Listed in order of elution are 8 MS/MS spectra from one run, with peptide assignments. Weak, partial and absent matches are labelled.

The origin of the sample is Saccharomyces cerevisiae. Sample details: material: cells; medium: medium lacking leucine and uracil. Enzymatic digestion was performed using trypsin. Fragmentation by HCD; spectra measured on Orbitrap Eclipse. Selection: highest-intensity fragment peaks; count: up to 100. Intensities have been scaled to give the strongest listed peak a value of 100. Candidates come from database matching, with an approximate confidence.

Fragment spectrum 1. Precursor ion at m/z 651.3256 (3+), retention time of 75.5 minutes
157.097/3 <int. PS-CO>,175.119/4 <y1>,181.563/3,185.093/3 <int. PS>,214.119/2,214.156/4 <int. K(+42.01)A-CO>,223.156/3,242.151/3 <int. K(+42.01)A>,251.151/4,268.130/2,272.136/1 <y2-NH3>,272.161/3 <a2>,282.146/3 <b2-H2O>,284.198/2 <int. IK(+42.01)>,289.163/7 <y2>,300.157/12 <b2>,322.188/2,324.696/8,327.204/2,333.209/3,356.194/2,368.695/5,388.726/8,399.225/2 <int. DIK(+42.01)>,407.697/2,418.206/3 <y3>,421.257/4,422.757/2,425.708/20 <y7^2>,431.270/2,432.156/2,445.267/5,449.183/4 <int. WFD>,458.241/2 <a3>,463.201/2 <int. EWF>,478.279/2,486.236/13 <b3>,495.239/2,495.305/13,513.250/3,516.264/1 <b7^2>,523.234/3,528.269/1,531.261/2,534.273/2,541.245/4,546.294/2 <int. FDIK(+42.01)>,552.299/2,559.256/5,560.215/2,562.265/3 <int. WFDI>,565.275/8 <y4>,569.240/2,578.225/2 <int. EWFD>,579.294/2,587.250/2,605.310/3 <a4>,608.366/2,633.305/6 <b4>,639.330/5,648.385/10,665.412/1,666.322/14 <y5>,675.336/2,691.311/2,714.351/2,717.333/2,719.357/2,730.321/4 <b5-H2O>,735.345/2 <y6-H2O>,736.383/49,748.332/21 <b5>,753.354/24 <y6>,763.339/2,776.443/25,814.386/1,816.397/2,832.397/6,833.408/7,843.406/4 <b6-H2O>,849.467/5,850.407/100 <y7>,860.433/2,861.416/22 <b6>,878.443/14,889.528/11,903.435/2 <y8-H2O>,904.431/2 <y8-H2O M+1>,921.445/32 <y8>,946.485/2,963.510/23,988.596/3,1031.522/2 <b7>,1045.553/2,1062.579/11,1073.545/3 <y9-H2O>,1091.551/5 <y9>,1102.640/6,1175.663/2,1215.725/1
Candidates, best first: {"K(+42.01)EWFDIK(+42.01)APSTFENR": 0.90}
PTMs: acetylation on K1 and acetylation on K7 | Chemical formula: C90H130N22O27

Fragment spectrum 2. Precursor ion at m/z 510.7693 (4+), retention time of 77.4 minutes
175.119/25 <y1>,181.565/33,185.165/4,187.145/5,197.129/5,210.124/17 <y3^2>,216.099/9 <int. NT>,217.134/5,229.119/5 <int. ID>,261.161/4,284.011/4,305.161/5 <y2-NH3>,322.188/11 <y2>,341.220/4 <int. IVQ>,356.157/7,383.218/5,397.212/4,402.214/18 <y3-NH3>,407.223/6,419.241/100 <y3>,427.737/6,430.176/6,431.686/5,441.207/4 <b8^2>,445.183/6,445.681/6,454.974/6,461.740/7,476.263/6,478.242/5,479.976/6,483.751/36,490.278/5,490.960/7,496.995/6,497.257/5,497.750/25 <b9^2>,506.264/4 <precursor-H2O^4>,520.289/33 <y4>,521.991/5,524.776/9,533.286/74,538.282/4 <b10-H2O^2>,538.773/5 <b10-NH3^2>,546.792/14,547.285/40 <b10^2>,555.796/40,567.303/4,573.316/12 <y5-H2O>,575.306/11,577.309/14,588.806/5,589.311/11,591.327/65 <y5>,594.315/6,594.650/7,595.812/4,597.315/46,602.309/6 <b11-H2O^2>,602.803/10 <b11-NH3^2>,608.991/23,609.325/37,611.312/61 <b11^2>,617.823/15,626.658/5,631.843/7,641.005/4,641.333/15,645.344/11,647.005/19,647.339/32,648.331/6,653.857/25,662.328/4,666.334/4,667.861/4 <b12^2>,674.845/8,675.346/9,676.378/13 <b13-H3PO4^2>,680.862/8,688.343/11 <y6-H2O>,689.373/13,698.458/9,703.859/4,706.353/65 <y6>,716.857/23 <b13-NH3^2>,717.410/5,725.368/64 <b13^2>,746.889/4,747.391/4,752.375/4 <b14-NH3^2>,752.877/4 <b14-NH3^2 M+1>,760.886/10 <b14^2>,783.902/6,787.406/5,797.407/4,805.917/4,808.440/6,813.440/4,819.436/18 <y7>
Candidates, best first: {"T(+79.97)NTLTKAAIVQIDATPFR": 0.60, "TNT(+79.97)LTKAAIVQIDATPFR": 0.25, "TNTLT(+79.97)KAAIVQIDATPFR": 0.10}
The fragments leave the site open.
Protein: Small ribosomal subunit protein eS8A (RPS8A, P0CX39) | Residues: 93-110 | Species: Saccharomyces cerevisiae

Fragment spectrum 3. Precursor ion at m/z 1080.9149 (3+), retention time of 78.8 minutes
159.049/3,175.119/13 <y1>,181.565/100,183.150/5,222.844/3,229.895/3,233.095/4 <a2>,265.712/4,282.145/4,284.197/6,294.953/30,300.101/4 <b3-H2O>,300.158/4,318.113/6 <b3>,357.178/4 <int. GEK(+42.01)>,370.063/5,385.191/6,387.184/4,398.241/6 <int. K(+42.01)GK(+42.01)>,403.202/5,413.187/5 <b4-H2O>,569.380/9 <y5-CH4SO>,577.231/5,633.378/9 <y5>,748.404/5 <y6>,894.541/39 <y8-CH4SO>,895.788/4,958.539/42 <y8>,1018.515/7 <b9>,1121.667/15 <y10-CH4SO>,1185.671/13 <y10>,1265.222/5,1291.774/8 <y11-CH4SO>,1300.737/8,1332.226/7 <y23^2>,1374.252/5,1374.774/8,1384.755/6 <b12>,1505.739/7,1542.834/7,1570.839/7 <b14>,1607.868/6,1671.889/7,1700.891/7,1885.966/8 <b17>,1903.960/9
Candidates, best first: {"EMGLFANVRPVK(+42.01)SVEGEK(+42.01)GK(+42.01)PIDM(+15.99)VIVR": 0.40}

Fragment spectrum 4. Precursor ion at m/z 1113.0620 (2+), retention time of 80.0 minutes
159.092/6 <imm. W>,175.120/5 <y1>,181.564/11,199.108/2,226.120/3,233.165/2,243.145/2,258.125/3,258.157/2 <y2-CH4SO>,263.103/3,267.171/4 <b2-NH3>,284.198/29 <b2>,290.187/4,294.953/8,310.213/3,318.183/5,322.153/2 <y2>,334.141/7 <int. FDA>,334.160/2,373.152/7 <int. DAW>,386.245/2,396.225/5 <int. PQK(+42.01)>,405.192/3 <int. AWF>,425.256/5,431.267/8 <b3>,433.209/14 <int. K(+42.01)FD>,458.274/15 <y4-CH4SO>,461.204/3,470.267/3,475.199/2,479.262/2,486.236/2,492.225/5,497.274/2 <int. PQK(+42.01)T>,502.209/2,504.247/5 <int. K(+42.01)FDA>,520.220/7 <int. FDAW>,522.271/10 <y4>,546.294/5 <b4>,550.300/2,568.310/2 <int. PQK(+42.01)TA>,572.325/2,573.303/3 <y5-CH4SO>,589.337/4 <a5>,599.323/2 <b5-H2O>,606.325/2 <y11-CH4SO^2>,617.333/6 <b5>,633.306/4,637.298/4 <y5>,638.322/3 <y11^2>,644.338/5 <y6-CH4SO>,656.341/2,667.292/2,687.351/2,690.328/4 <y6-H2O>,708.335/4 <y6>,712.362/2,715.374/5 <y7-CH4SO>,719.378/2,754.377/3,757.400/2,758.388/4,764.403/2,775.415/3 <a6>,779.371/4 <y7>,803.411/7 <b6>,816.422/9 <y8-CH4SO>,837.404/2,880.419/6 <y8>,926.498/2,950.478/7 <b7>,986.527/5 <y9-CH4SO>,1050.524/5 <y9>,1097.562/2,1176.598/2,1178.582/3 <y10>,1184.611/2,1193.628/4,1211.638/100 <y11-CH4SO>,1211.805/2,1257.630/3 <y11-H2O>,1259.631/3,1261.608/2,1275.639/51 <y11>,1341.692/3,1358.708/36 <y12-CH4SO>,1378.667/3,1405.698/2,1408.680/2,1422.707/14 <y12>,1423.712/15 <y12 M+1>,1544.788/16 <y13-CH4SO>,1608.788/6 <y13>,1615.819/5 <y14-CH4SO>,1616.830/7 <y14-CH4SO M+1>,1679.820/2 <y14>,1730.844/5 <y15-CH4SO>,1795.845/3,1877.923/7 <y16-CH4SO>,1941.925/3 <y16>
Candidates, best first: {"LK(+42.01)FDAWFPQK(+42.01)TAADTVM(+15.99)R": 0.90}
PTMs: acetylation on K2, acetylation on K10 and oxidation on M17 | Chemical formula: C102H153N25O29S | Protein: Asparagine synthetase [glutamine-hydrolyzing] 2 (ASN2, P49090) | Residues: 528-545 | Species: Saccharomyces cerevisiae

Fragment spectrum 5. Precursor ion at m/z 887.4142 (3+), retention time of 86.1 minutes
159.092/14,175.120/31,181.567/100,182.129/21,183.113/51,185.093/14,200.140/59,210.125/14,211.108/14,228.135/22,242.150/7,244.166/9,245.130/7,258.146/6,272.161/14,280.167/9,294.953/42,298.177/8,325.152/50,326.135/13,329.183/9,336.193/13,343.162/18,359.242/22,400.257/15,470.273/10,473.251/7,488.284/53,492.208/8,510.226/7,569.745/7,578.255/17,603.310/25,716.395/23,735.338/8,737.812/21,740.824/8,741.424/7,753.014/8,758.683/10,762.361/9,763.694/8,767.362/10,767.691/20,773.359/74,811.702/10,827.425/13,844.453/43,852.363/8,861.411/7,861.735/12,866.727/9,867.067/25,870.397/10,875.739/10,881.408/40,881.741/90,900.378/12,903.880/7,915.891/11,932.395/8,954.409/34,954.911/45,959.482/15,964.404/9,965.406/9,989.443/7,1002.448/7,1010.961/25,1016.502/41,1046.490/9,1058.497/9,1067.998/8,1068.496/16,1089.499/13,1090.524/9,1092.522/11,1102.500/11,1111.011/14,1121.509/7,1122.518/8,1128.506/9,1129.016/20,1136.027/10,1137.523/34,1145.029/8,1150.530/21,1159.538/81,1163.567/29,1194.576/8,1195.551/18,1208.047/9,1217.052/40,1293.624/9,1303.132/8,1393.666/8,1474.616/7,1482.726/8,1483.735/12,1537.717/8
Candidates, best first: not identified

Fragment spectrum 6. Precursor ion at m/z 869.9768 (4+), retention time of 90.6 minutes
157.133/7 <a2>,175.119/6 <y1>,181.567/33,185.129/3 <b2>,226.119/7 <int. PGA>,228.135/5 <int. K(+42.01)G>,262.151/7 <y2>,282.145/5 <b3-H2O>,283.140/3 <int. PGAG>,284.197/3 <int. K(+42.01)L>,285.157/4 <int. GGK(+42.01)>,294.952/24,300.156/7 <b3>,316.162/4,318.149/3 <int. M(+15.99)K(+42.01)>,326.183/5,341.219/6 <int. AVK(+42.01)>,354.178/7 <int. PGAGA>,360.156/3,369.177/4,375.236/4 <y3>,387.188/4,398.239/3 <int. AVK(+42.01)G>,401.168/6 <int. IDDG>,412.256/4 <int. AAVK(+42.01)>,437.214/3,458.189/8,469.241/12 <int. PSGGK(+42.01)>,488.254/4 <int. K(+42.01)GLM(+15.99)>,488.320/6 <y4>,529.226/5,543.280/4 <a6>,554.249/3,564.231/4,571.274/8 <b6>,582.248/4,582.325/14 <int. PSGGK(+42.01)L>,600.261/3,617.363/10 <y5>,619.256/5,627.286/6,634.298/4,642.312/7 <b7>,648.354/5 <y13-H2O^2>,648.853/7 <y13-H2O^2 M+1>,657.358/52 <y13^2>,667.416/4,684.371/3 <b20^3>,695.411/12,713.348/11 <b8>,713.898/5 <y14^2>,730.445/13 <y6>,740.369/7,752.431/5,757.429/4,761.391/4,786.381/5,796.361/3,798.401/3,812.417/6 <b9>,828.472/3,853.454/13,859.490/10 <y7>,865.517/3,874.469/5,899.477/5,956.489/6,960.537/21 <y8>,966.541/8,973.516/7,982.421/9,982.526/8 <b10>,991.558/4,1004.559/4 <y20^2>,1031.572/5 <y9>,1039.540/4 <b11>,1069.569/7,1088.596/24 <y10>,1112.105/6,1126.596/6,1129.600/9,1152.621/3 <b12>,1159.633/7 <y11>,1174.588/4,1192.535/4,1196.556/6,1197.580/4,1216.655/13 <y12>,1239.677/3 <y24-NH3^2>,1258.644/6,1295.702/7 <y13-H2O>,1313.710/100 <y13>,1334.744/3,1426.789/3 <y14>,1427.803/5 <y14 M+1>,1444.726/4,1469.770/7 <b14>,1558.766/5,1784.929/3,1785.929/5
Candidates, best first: {"AIDDGVAAVK(+42.01)GLM(+15.99)K(+42.01)PSGGK(+42.01)LLPGAGATEIELISR": 0.90}
PTMs: acetylation on K10, oxidation on M13, acetylation on K14 and acetylation on K19 | Chemical formula: C152H258N40O50S | Protein: T-complex protein 1 subunit theta (CCT8, P47079) | Residues: 400-433 | Species: Saccharomyces cerevisiae

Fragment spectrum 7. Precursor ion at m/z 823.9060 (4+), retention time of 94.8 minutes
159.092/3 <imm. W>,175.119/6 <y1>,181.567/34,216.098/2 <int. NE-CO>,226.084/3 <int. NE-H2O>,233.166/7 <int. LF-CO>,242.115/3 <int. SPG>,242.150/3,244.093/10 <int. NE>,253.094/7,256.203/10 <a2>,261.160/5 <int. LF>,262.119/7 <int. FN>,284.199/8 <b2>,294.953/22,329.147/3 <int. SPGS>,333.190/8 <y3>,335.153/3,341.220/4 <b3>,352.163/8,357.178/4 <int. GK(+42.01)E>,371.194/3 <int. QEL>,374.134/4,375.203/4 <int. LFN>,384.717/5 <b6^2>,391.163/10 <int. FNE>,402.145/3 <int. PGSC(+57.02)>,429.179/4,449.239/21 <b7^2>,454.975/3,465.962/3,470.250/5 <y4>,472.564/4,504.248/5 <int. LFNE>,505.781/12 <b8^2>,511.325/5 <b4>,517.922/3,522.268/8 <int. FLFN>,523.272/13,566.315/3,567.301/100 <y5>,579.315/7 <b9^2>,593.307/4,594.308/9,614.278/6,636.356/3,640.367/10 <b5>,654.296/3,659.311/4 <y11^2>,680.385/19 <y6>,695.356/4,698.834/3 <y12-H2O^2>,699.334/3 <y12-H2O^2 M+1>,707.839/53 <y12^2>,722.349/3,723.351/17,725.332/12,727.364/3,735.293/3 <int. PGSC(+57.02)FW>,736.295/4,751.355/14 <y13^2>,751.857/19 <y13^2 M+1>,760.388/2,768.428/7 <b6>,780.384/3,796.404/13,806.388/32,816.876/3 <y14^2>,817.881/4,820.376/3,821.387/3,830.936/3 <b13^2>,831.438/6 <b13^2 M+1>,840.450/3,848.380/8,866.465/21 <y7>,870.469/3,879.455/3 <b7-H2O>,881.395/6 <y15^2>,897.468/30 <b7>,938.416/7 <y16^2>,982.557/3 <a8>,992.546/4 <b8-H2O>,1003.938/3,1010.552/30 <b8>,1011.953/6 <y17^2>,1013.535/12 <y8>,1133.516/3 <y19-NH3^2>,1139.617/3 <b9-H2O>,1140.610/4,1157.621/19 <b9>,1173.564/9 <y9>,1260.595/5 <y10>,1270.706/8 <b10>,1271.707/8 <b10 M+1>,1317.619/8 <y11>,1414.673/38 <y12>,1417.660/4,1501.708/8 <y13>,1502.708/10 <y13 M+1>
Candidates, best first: {"K(+42.01)IGK(+42.01)EQELFLFNEMSPGSC(+57.02)FWLPHGTR": 0.30, "(+42.01)-KIGK(+42.01)EQELFLFNEMSPGSC(+57.02)FWLPHGTR": 0.25}
The fragments leave the site open.

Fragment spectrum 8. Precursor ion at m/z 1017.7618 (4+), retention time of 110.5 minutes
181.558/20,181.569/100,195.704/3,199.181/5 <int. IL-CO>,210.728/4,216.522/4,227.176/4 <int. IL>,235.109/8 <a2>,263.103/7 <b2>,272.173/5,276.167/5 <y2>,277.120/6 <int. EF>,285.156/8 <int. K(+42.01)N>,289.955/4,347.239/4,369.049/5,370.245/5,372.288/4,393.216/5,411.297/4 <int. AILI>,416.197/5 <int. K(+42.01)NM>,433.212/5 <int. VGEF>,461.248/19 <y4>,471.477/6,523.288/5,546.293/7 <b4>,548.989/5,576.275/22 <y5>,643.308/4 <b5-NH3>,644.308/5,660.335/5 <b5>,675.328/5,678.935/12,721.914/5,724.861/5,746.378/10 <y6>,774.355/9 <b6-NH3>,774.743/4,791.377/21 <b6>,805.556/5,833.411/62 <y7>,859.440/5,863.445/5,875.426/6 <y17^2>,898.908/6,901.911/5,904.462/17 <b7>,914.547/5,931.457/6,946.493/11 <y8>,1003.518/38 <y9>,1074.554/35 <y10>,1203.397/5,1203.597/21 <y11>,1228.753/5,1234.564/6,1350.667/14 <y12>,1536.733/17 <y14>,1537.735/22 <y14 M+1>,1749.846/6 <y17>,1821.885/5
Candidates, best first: {"DFIK(+42.01)NMITGTSQADC(+57.02)AILIIAGGVGEFEAGISK(+42.01)DGQTR": 0.40}